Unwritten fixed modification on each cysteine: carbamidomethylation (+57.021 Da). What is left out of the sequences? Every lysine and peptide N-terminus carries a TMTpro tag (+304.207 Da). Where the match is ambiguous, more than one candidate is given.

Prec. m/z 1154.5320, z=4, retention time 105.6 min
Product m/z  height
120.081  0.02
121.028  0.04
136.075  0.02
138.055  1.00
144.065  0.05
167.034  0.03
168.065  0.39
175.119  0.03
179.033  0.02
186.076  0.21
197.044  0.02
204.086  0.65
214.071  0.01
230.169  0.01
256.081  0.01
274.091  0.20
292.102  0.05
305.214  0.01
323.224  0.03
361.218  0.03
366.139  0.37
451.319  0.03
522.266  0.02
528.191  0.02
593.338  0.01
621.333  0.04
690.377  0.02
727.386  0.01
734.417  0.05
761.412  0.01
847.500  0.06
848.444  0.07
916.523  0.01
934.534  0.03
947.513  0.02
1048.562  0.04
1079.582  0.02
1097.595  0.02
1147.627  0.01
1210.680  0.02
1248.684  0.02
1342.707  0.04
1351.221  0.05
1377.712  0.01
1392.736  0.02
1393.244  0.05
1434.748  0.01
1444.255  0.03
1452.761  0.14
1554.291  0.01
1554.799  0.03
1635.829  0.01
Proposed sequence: GCVLLSYLN[Glycan:HexNAc4Hex5NeuAc1]ETVTVSASLESVR
Match confidence: fairly high
PTMs: an N-glycan of composition HexNAc4Hex5NeuAc1 on N9
Calculated monoisotopic mass: 4614.1099 Da
Precursor mass error: -2.4 ppm
Intensity explained: 91%
Cleavages seen: 17 of 21
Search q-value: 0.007
Protein's organism: Homo sapiens
Order not fixed by the main ion series: G1-C2, S17-E19, S20-V21
Interpreted peaks:
mz,ion
175.119,y1
361.218,y3
690.377,y6
761.412,y7
848.444,y8
947.513,y9
1048.562,y10
1147.627,y11
1248.684,y12
1377.712,y13
522.266,b2
621.333,b3
734.417,b4
847.500,b5
934.534,b6
1097.595,b7
1210.680,b8
1554.799,b11
916.523,b6-H2O
1079.582,b7-H2O
593.338,a3
138.055,oxonium HexNAc fragment
144.065,oxonium HexNAc fragment
168.065,oxonium HexNAc-2H2O
186.076,oxonium HexNAc-H2O
204.086,oxonium HexNAc
274.091,oxonium NeuAc-H2O
292.102,oxonium NeuAc
366.139,oxonium HexHexNAc
528.191,oxonium Hex2HexNAc
1351.221,Y0++
1452.761,Y1++
1554.291,Y2++
136.075,Imm-Y
305.214,intact tag

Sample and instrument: The sample derives from Homo sapiens. Digestion enzyme: trypsin. Precursors were fragmented using HCD; instrument: Orbitrap Exploris 480.